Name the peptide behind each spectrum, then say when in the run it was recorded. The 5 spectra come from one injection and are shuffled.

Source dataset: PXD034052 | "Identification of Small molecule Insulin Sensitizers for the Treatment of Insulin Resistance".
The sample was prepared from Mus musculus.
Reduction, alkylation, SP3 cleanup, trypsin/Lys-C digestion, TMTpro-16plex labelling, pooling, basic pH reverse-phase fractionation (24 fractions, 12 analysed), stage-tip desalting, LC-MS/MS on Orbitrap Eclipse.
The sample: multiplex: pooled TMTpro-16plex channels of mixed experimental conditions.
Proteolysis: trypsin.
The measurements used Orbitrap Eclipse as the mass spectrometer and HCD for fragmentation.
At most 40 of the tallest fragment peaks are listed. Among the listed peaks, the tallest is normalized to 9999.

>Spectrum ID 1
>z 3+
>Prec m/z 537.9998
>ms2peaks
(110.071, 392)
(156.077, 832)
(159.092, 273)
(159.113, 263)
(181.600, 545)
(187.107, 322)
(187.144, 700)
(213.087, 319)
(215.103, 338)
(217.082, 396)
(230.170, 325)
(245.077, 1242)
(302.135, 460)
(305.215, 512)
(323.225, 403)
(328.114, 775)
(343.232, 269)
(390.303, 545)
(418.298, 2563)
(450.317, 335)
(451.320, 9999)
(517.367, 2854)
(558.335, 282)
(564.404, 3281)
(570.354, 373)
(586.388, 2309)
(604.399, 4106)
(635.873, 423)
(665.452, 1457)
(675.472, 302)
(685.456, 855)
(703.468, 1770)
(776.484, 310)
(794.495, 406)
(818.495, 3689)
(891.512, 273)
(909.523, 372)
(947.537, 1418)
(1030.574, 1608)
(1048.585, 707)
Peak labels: 451.320 = y1, 564.404 = y2, 665.452 = y3, 794.495 = y4, 909.523 = y5, 418.298 = b1, 517.367 = b2, 604.399 = b3, 703.468 = b4, 818.495 = b5, 947.537 = b6, 1048.585 = b7, 776.484 = y4-H2O, 891.512 = y5-H2O, 586.388 = b3-H2O, 685.456 = b4-H2O, 1030.574 = b7-H2O, 390.303 = a1, 675.472 = a4, 159.113 = int(VS-CO), 187.107 = int(VS), 215.103 = int(VD), 217.082 = int(DE-CO), 245.077 = int(DE), 302.135 = int(SVD), 305.215 = tag ion
Proposed peptide: [TMTpro]-IVSVDETIK[TMTpro]
Match probability: 0.99
Elution time: 33.0 minutes

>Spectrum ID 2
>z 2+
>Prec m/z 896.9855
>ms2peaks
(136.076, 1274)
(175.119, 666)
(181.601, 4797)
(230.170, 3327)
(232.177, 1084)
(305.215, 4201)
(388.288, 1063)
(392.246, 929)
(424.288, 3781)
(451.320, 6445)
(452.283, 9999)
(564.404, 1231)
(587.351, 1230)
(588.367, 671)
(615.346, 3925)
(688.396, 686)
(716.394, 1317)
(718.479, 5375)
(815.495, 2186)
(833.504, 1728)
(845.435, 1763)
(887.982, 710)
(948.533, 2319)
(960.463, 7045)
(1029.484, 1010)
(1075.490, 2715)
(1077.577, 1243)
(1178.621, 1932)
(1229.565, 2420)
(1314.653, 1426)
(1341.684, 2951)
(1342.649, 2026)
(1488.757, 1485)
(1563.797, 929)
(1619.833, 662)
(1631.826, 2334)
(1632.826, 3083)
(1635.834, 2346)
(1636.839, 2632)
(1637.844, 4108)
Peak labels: 451.320 = y1, 564.404 = y2, 718.479 = y4, 833.504 = y5, 948.533 = y6, 1077.577 = y7, 1178.621 = y8, 1341.684 = y9, 452.283 = b1, 615.346 = b2, 716.394 = b3, 845.435 = b4, 960.463 = b5, 1075.490 = b6, 1229.565 = b8, 1342.649 = b9, 815.495 = y5-H2O, 424.288 = a1, 587.351 = a2, 688.396 = a3, 1314.653 = a9, 887.982 = parent-H2O++, 136.076 = immonium Y, 305.215 = tag ion
Proposed peptide: [TMTpro]-FYTEDS[Formyl]PGLK[TMTpro]
Match probability: 0.90
Elution time: 31.1 minutes

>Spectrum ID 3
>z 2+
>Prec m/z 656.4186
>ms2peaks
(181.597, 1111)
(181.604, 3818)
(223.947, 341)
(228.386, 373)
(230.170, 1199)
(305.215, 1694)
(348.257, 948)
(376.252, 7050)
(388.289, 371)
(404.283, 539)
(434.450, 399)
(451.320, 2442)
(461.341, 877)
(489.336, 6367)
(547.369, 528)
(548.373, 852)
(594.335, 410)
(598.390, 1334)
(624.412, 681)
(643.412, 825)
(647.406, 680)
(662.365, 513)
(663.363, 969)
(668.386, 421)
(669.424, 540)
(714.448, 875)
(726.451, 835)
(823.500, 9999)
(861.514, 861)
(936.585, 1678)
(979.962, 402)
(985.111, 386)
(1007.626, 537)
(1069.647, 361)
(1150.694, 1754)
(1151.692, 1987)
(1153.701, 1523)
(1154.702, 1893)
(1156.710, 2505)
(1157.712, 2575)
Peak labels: 451.320 = y1, 598.390 = y2, 669.424 = y3, 726.451 = y4, 823.500 = y5, 936.585 = y6, 376.252 = b1, 489.336 = b2, 643.412 = b4, 714.448 = b5, 861.514 = b6, 348.257 = a1, 461.341 = a2, 305.215 = tag ion
Proposed peptide: [TMTpro]-ALPGAFK[TMTpro]
Match probability: 0.99
Elution time: 26.8 minutes

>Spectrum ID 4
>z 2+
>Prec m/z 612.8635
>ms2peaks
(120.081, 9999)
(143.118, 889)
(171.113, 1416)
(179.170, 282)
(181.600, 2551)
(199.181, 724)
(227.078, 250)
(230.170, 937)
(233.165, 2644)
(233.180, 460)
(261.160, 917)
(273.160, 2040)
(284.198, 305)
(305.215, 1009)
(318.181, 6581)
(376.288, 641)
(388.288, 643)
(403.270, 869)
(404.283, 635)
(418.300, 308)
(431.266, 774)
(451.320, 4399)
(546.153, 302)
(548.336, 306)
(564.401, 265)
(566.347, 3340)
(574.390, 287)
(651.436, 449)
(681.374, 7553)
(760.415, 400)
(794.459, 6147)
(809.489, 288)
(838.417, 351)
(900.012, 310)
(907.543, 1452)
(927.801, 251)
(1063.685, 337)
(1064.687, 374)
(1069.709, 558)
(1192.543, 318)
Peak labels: 451.320 = y1, 566.347 = y2, 681.374 = y3, 794.459 = y4, 907.543 = y5, 171.113 = b2, 318.181 = b3, 431.266 = b4, 548.336 = y2-H2O, 143.118 = a2, 403.270 = a4, 233.165 = int(LF-CO), 261.160 = int(LF), 120.081 = immonium F, 305.215 = tag ion
Proposed peptide: GLFIIDDK[TMTpro]
Match probability: 0.99
Elution time: 39.6 minutes

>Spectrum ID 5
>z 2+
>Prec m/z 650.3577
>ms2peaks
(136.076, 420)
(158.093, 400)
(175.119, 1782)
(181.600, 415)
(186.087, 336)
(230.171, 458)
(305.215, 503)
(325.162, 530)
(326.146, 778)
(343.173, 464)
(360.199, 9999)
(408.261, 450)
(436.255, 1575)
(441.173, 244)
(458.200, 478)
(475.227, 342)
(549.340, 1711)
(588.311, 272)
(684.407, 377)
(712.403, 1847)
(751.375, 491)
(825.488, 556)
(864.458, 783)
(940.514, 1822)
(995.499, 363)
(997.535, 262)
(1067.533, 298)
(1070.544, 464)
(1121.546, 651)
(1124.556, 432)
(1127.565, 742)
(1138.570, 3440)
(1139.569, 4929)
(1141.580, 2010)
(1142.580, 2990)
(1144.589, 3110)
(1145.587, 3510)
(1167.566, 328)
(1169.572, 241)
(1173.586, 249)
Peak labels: 175.119 = y1, 360.199 = y3, 475.227 = y4, 588.311 = y5, 751.375 = y6, 864.458 = y7, 436.255 = b1, 549.340 = b2, 712.403 = b3, 825.488 = b4, 940.514 = b5, 997.535 = b6, 158.093 = y1-NH3, 343.173 = y3-NH3, 458.200 = y4-NH3, 408.261 = a1, 684.407 = a3, 186.087 = int(GQ), 136.076 = immonium Y, 305.215 = tag ion
Proposed peptide: [TMTpro]-MLYLDGQR
Match probability: 0.99
Elution time: 22.6 minutes